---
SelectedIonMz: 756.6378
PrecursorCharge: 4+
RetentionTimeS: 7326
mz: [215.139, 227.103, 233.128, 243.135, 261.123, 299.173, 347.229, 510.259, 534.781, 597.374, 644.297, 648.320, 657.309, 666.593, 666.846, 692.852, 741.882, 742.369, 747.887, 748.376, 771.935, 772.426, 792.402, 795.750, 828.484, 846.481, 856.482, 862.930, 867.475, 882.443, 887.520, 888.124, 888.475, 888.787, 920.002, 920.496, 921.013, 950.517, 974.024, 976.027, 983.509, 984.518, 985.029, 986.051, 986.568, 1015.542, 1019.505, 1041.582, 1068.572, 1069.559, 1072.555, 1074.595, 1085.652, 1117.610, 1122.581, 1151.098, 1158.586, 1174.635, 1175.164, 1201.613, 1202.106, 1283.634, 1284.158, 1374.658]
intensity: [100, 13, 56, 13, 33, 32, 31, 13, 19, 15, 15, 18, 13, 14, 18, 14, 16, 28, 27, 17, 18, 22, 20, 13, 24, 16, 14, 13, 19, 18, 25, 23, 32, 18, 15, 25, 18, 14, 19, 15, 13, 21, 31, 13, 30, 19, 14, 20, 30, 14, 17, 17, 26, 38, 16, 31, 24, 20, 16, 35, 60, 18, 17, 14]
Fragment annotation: 347.229 [y3+] | 597.374 [y5+] | 771.935 [y13++] | 828.484 [y14++] | 950.517 [y16++] | 1122.581 [y19++] | 1151.098 [y20++] | 1201.613 [y21++] | 888.124 [y23+++] | 215.139 [b2+] | 1202.106 [y21++ M+1]
Peptide: TLFPYTGTNEDELTFREGEIIHLISK (prob. 90%)
Modified residues: none
Theoretical neutral mass: 3022.5288 Da
Error: -2.2 ppm
Backbone bonds with an ion: 10 of 25
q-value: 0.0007
Source protein: CD2-associated protein (Cd2ap, Q9JLQ0)
Protein positions: 276-301
Residues the ladder does not order: T1-L2, P4-Y5, T8-E10, D11-E12, T14-I21, H22-L23, I24-K26

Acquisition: Source species: Mus musculus. Digestion of the proteins employed trypsin. Tandem mass spectra were obtained on Orbitrap Exploris 480 by means of HCD fragmentation.